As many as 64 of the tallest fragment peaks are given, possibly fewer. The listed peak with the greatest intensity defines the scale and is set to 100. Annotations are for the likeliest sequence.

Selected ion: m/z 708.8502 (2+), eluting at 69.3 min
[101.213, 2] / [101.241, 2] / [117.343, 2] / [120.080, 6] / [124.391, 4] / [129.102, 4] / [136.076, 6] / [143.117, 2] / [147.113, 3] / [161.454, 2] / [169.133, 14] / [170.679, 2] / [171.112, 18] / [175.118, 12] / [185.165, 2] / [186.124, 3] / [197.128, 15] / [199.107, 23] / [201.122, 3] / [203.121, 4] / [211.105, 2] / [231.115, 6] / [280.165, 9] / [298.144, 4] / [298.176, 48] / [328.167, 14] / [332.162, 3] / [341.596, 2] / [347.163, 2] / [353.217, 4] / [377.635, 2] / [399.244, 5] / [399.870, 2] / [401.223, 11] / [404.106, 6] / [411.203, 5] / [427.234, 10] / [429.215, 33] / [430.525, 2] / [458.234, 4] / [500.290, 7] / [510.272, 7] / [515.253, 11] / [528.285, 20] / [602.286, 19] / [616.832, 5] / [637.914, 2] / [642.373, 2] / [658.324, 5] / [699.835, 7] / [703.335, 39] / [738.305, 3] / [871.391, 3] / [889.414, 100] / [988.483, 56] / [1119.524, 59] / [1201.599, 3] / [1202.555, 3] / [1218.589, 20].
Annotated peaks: 175.118 -> y1 +R, 458.234 -> y4 +GPE, 515.253 -> y5 +G, 602.286 -> y6 +S, 703.335 -> y7 +T, 889.414 -> y8 +W, 988.483 -> y9 +V, 1119.524 -> y10 +M, 1218.589 -> y11 +V, 658.324 -> y12 2+ +P, 199.107 -> b2 +TP, 298.176 -> b3 +V, 429.215 -> b4 +M, 528.285 -> b5 +V, 280.165 -> b3-H2O, 411.203 -> b4-H2O, 510.272 -> b5-H2O, 171.112 -> a2, 401.223 -> a4, 500.290 -> a5, 169.133 -> internal PV-CO, 197.128 -> internal PV, 203.121 -> internal VM-CO, 231.115 -> internal VM, 328.167 -> internal PVM, 427.234 -> internal PVMV
Best hit: TPVMVWTSGGPER
ID confidence: almost certain
PTMs: none
Calculated mass: 1415.6867 Da
Precursor error: -0.6 ppm
Cleavages seen: 10 of 12
Measured neutral mass: 1415.686 Da

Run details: Organism: Marchantia polymorpha. Recorded for this sample: run type: fraction series; material: thallus with rhizoids; pooled conditions: Tak-1, Tak-2, Mpfer-1, Mpmri-1; extract: strong cation exchange fractionation; fraction: SCX fraction 6. enzyme=trypsin. The instrument in this experiment was Q Exactive Plus; ions were fragmented by HCD.